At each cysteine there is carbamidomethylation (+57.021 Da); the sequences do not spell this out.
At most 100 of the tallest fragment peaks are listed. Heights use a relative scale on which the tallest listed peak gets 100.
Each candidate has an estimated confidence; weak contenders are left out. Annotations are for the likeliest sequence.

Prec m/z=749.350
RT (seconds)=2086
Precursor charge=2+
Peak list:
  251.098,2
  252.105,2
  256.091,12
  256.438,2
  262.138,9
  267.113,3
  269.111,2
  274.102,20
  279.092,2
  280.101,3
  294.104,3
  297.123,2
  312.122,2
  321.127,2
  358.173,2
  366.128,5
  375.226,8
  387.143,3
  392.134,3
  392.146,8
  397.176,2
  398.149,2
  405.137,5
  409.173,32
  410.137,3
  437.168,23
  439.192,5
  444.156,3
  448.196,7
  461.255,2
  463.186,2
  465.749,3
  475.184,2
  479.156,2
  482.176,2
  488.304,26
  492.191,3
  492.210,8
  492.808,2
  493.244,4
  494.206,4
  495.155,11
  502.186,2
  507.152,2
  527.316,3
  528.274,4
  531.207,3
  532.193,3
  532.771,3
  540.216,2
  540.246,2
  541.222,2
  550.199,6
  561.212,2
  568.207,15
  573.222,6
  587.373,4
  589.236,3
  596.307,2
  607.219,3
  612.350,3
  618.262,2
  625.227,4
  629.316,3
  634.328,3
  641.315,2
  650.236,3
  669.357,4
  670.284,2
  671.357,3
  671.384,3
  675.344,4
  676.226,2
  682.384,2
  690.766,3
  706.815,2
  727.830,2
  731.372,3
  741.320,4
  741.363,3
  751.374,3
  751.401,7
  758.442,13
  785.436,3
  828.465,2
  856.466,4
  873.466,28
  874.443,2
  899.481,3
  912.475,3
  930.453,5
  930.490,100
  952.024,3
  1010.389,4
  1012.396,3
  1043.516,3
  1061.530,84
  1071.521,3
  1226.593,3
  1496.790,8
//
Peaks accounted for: 262.138: y2 +DK | 375.226: y3 +L | 488.304: y4 +L | 587.373: y5 +V | 758.442: y7 +GN | 873.466: y8 +N[Deamidated] | 930.490: y9 +G | 465.749: y9++ | 1061.530: y10 +M | 274.102: b3 +ASD | 437.168: b4 +Y | 568.207: b5 +M | 625.227: b6 +G | 1010.389: b10 | 912.475: y9-H2O | 1043.516: y10-H2O | 256.091: b3-H2O | 550.199: b5-H2O | 607.219: b6-H2O | 409.173: a4 | 540.216: a5 | 366.128: int SDY | 410.137: int DYM
Rank 1: ASDYMGN[Deamidated]GNVLLDK
Chance of being right: 0.99
Chemical formula: C63H100N16O24S; Matched intensity: 62%; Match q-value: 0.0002; Protein match: D-cysteine desulfhydrase (CCNA_02112, A0A0H3CB47); Residues: 104-117; Neutral mass: 1496.685 Da; Stretches of unproven order: A1-D3, G8-N9, D13-K14

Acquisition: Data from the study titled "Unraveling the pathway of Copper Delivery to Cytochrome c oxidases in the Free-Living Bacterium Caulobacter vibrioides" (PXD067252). The sample material stems from Caulobacter vibrioides NA1000. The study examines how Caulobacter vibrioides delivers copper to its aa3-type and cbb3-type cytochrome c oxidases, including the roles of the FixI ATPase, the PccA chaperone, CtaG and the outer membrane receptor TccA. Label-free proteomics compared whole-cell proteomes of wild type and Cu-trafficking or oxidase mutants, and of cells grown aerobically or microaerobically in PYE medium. Sample conditions: strain: NA1000; material: whole cells. Peptides were generated by digestion with trypsin. Data were collected on timsTOF Pro.